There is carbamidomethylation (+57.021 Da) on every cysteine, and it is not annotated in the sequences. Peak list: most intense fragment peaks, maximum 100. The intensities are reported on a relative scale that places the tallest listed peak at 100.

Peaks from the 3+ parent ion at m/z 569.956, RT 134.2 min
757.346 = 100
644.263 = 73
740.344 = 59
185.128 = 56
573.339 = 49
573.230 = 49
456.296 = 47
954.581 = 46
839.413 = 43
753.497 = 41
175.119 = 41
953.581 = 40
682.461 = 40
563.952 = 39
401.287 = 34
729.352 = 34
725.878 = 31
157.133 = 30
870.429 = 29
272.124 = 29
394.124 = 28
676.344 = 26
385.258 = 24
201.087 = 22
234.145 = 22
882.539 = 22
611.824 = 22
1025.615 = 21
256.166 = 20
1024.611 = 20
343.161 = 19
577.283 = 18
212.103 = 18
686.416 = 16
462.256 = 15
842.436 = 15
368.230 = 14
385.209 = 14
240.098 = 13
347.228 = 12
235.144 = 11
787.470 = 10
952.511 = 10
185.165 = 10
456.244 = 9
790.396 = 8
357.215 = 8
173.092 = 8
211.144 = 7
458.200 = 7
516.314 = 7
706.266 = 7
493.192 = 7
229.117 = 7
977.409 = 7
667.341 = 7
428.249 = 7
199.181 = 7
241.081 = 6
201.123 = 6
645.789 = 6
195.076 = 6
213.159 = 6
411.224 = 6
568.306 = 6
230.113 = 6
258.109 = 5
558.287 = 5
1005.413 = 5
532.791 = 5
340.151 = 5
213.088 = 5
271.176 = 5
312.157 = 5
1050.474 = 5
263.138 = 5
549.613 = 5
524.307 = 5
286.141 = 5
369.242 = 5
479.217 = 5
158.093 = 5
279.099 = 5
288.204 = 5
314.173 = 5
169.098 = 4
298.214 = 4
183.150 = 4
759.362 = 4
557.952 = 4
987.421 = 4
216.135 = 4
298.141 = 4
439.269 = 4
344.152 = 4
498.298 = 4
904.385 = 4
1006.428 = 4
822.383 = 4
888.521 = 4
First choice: not identified
Precursor neutral mass: 1706.846 Da

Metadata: The material is from Pseudomonas aeruginosa PAO1. Sample conditions: material: cells; medium: M9 minimal medium; time: 16 h (mid-log phase). Digestion protease: trypsin. Mass spectrometer used: Q Exactive.